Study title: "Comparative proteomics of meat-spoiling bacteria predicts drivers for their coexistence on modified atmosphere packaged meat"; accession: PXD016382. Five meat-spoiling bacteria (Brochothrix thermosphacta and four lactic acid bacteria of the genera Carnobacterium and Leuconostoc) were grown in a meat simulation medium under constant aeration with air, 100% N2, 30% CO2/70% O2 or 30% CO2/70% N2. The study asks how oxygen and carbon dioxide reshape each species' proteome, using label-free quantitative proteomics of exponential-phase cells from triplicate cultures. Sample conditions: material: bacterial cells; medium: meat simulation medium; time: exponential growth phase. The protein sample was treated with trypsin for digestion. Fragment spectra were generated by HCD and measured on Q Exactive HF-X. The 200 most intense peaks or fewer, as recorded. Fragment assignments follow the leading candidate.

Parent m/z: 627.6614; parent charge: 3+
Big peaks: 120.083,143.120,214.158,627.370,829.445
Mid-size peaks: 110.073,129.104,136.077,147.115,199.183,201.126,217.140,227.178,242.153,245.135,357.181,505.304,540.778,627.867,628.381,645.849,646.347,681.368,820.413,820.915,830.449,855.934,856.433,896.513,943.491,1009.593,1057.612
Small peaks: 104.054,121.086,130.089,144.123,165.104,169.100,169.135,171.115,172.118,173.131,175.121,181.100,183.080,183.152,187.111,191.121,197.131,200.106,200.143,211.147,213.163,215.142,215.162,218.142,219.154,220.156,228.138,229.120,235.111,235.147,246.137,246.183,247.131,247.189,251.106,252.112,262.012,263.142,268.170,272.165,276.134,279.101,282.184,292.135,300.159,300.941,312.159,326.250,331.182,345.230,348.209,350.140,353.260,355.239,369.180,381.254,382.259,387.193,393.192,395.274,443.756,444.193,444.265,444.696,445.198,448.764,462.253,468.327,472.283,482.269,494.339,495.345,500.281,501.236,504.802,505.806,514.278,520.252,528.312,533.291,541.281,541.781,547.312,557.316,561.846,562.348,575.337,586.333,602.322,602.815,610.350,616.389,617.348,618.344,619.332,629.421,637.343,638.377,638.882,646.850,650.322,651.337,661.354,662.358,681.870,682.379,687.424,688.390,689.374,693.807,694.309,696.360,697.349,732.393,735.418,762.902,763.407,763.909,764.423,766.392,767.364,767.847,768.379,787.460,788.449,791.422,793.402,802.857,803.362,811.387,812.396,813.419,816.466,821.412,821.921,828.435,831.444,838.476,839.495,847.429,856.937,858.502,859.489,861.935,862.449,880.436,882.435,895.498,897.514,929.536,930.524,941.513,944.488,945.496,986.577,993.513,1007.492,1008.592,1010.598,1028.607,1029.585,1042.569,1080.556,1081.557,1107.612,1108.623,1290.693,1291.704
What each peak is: imm. M (104.054) | imm. H (110.073) | imm. Y (136.077) | a1 (143.120) | a1 iso1 (144.123) | internal AP (169.100) | b1 (171.115) | y1 (175.121) | internal PL-CO (183.152) | internal PL (211.147) | a2 (214.158) | a2 iso1 (215.162) | internal YA (235.111) | b2 (242.153) | internal DY-CO (251.106) | internal HN (252.112) | internal DY (279.101) | internal APL (282.184) | y6 2+ (331.182) | y3 (345.230) | internal PLH (348.209) | internal ADY (350.140) | b3 (357.181) | internal PLHN (462.253) | b4 (520.252) | y10 2+ (540.778) | y10 2+ iso1 (541.281) | y10 2+ iso2 (541.781) | y5 (547.312) | y12 2+ (645.849) | y12 2+ iso1 (646.347) | y12 2+ iso2 (646.850) | y6 (661.354) | y6 iso1 (662.358) | y13 2+ (681.368) | y13 2+ iso1 (681.870) | y7 (732.393) | y14 2+ (762.902) | y14 2+ iso1 (763.407) | y14 2+ iso2 (763.909) | y15 2+ (820.413) | y15 2+ iso1 (820.915) | y15 2+ iso2 (821.412) | y15 2+ iso3 (821.921) | y8 (829.445) | y8 iso1 (830.449) | y16-NH3 2+ (847.429) | y16 2+ (855.934) | y16 2+ iso1 (856.433) | y16 2+ iso2 (856.937) | y9 (943.491) | y9 iso1 (944.488) | y9 iso2 (945.496) | y10 (1080.556) | y10 iso1 (1081.557) | y12 (1290.693) | y12 iso1 (1291.704)
Candidate: (+57.02)-LADYAPLHNPANAMGIR
Match confidence: more likely than not
Neutral mass: 1879.962 Da